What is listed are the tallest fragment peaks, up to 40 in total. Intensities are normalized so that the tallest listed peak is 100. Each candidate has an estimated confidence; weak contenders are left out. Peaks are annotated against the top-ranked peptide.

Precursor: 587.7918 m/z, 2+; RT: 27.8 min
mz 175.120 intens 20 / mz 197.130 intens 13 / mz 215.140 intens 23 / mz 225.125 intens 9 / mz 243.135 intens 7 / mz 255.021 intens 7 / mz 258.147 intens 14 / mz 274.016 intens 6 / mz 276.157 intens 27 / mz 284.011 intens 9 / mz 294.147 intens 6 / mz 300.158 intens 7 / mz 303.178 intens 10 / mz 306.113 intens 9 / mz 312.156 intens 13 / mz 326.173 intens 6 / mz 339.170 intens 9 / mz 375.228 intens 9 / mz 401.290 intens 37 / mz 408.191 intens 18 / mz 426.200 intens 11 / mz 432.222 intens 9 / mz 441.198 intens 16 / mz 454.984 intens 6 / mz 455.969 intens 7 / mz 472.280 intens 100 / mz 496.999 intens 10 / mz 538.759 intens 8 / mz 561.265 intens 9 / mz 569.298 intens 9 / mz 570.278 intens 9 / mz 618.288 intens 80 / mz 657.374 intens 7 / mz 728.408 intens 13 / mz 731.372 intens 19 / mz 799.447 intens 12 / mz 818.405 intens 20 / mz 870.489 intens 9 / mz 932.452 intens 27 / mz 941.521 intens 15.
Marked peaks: 175.120 is y1; 215.140 is a2; 225.125 is b2-H2O; 243.135 is b2; 258.147 is SLG internal; 300.158 is LGE internal; 303.178 is y2; 339.170 is b3-H2O; 426.200 is b4-H2O; 432.222 is y3; 561.265 is y4; 618.288 is y5; 731.372 is y6; 818.405 is y7; 932.452 is y8
Sequence: ELNSLGEEQR
Match confidence: secure
Precursor mass error: +5.5 ppm
Protein: Cadherin-8 (CDH8, P55286)
Location: 45-54
Taxon: Homo sapiens
Measured neutral mass: 1173.569 Da
Order not shown by the fragments: E1-L2

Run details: The biological material was derived from Homo sapiens. Fragmentation | HCD.